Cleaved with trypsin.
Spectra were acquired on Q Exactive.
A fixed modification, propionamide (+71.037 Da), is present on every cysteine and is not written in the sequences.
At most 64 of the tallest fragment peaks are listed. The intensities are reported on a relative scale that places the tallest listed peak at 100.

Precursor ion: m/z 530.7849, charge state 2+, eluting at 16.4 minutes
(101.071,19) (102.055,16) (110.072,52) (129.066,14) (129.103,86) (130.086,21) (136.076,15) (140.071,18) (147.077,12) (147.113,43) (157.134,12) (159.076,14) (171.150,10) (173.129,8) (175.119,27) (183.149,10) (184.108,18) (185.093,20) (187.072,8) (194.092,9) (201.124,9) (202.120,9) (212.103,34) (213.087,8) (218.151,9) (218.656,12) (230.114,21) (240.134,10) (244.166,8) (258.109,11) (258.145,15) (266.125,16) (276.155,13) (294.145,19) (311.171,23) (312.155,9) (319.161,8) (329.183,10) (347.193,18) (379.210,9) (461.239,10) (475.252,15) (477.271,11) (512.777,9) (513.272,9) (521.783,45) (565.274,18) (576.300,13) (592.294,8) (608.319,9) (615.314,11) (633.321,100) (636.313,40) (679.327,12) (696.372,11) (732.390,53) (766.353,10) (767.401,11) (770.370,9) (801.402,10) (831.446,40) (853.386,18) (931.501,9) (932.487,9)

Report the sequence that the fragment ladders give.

The precursor has m/z 530.7849 and charge 2+, which gives a neutral mass of 1059.555 Da.

y ladder from the C-terminus, baseline water + proton = 19.018:
y1 147.113: +128.095 = K
y2 276.155: +129.042 = E
y3 347.193: +71.038 = A
y ion 475.252: +128.059 = a gap consistent with Q, or A + G
y ion 576.300: +101.048 = T
y ion 633.321: +57.021 = G
y ion 732.390: +99.069 = V
Subtracting the last y ion from MH+: 328.17 = an open gap

b series (read from the N-terminus; start 1.007, a proton):
b2 230.114: +229.107 = a gap consistent with Q + T
b3 329.183: +99.069 = V

Result: [229.107 Da]VVGT[128.059 Da]AEK, incomplete where a mass is shown.

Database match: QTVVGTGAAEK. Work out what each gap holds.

QT weighs 229.106, for the gap of 229.107.
GA weighs 128.059, for the gap of 128.059.
Calculated mass 1059.556 Da; observed 1059.555 Da.

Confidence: 0.99
Ion assignments:
101.071 a1
102.055 imm E
129.066 internal GA
129.103 y1-H2O
130.086 y1-NH3
147.113 y1
159.076 internal GT
173.129 internal TV-CO
201.124 internal TV
202.120 a2
212.103 b2-H2O
213.087 b2-NH3
230.114 b2
258.145 y2-H2O
276.155 y2
311.171 b3-H2O
312.155 b3-NH3
329.183 b3
347.193 y3
475.252 y5
521.783 p-H2O++
576.300 y6
615.314 y7-H2O
633.321 y7
696.372 b8-H2O
732.390 y8
767.401 b9-H2O
Probable co-eluting peptide: HQIEGAVSSSDASTAK (3+, m/z 529.93): y2 218.151, b2 266.125, b3 379.210, y5 477.271, b5 565.274, y6 592.294, b6 636.313, y7 679.327, y8 766.353, y9 853.386